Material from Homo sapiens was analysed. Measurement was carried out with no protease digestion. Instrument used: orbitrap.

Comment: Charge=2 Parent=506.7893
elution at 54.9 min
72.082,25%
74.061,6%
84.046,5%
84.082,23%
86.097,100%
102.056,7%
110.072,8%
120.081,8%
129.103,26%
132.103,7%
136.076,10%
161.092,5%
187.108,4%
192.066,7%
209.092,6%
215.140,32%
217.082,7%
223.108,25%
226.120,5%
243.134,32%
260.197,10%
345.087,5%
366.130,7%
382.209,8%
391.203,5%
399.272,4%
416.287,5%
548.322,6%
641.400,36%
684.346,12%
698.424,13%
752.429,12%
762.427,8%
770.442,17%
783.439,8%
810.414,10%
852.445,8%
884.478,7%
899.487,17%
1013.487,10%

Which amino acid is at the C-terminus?
L/I (leucine or isoleucine).

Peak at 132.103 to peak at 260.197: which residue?
Delta = 128.094; match: lysine (K) (residue mass 128.095).

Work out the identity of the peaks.
y1 +I 132.103, y2 +K 260.197, y4 +GV 416.287, y6 +PQ 641.400, y7 +E 770.442, y8 +E 899.487, b2 +IE 243.134, y7-H2O 752.429, a2 215.140, int(PQ) 226.120, int(PQGV) 382.209, immonium V 72.082, immonium E-H2O 84.046, immonium K-NH3 84.082, immonium L/I 86.097, immonium E 102.056

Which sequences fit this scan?
IEEPQGVKI
ID confidence: 99%
Alternatives: n/a

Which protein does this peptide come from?
Pendrin (SLC26A4, O43511), residues 539 to 547.

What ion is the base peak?
m/z 86.097 represents immonium L/I, namely the immonium ion of leucine or isoleucine.

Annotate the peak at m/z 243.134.
m/z 243.134 represents b2, namely the first 2 residues (IE), charge 1+.

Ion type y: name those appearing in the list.
y1, y2, y4, y6, y7 and y8.